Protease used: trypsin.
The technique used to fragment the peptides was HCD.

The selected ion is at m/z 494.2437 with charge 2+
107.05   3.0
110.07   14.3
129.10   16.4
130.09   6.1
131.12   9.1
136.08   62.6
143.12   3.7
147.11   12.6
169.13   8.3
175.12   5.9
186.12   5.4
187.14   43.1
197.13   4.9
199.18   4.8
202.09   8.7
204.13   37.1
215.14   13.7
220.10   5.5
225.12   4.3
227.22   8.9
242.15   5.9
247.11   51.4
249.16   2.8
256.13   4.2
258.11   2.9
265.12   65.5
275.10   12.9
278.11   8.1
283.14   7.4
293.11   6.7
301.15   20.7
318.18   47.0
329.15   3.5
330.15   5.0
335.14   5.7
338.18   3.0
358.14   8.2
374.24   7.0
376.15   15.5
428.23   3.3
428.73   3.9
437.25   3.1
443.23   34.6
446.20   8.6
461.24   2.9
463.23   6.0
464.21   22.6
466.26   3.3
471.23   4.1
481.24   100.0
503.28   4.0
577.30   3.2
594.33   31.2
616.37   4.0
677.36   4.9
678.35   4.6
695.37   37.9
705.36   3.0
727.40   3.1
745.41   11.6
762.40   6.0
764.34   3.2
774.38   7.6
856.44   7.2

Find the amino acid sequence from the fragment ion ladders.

The neutral mass of the precursor (m/z 494.2437, 2+) is 986.473 Da.

y series (read from the C-terminus; start 19.018, water plus a proton):
y1 147.11: +128.09 = K
y2 204.13: +57.02 = G
y3 318.18: +114.05 = N
y4 481.24: +163.06 = Y
y5 594.33: +113.09 = L/I
y6 695.37: +101.04 = T
What is left from the last y ion to MH+: 292.11 = possibly E + Y (order not shown)

Reading, N- to C-terminus: {292.11}TLYNGK (unresolved stretches are given as masses). L stands for leucine or isoleucine, which have the same mass.

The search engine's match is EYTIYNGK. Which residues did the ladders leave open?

292.11 Da is EY, whose residues add up to 292.106.
Calculated mass 986.471 Da; observed 986.473 Da.

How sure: 99%
Peak labels: 129.10 (y1-H2O) | 130.09 (y1-NH3) | 136.08 (imm Y) | 147.11 (y1) | 186.12 (y2-H2O) | 187.14 (int TI-CO) | 197.13 (int TI-H2O) | 204.13 (y2) | 215.14 (int TI) | 265.12 (a2) | 275.10 (b2-H2O) | 278.11 (int YN) | 293.11 (b2) | 301.15 (y3-NH3) | 318.18 (y3) | 335.14 (int YNG) | 376.15 (b3-H2O) | 463.23 (y4-H2O) | 464.21 (y4-NH3) | 481.24 (y4) | 577.30 (y5-NH3) | 594.33 (y5) | 677.36 (y6-H2O) | 678.35 (y6-NH3) | 695.37 (y6)